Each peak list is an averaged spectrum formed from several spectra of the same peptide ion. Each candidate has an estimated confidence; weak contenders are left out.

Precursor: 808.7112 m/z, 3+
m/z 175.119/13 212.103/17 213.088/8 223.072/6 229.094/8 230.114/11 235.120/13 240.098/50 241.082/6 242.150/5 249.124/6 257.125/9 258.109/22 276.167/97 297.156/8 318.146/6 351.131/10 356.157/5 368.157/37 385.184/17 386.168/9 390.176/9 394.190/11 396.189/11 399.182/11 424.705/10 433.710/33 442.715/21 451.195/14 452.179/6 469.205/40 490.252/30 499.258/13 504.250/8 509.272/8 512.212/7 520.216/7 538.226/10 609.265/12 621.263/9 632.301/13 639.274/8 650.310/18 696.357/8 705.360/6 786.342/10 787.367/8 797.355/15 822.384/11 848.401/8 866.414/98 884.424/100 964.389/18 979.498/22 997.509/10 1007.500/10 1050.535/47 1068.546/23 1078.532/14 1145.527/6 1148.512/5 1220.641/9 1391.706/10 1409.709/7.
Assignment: EQQTSTFLGNGIAIPHGT(+79.97)TDTR - uncertain, 40%; else EQQTSTFLGNGIAIPHGTT(+79.97)DTR - outside chance, 25%; else EQQTST(+79.97)FLGNGIAIPHGTTDTR - outside chance, 15%; else EQQTS(+79.97)TFLGNGIAIPHGTTDTR - outside chance, 10%
The site of the modification is ambiguous.
From protein: Multiphosphoryl transfer protein (fruB, P69811); Position in protein: 47-68
Peak annotations (top candidate): 866.414 y8-H3PO4, 276.167 y2, 240.098 b2-H2O, 1050.535 y10-H3PO4, 469.205 b4-H2O, 368.157 b3-H2O, 433.710 y8-H3PO4 2+, 490.252 y9-H3PO4 2+, 258.109 b2, 979.498 y9-H3PO4, 964.389 y8, 385.184 y7-H3PO4 2+, 175.119 y1, 235.120 internal PH, 632.301 y6-H3PO4, 230.114 a2, 1391.706 y14-H3PO4, 386.168 b3, 1220.641 y12-H3PO4, 257.125 internal QQ, 229.094 internal GNG, 696.357 y14-H3PO4 2+, 1145.527 b11-H2O, 241.082 b2-NH3, 249.124 internal TF, 1148.512 y10, 242.150 internal GIA

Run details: Organism of origin: Escherichia coli. Fragmentation was carried out by HCD.